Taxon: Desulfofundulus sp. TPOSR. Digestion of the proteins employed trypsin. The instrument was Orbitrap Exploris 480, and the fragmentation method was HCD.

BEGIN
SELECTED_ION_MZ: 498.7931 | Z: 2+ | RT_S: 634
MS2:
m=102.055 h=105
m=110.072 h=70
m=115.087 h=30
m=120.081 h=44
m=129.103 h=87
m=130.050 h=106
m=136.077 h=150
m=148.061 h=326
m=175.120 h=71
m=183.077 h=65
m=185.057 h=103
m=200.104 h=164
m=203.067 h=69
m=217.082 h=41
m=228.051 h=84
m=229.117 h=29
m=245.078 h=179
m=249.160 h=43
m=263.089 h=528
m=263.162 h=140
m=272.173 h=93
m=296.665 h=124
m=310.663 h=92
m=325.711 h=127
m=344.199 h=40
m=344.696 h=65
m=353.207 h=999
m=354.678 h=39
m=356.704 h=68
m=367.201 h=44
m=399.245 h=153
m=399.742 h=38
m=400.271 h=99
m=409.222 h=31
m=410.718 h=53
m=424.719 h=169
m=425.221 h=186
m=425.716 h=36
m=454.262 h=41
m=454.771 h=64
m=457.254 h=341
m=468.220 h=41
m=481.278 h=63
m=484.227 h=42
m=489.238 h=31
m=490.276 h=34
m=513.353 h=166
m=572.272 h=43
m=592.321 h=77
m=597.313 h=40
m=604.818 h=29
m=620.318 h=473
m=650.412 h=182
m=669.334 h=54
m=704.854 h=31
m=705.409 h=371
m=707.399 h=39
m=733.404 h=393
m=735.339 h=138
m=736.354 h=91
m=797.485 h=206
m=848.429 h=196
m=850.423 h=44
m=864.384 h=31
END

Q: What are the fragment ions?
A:
ion	m/z
imm H	110.07
imm F	120.08
y1	175.12
b2-NH3	183.08
b2	200.10
y2	272.17
y5²⁺	325.71
y6²⁺	399.25
y3	400.27
b4	484.23
precursor-NH3²⁺	490.28
y4	513.35
b5	597.31
y5	650.41
b6-H2O	707.40
y6	797.49

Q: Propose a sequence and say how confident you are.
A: AQFHLKPR, probability 99%

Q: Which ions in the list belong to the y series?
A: y1, y2, y3, y4, y5 and y6.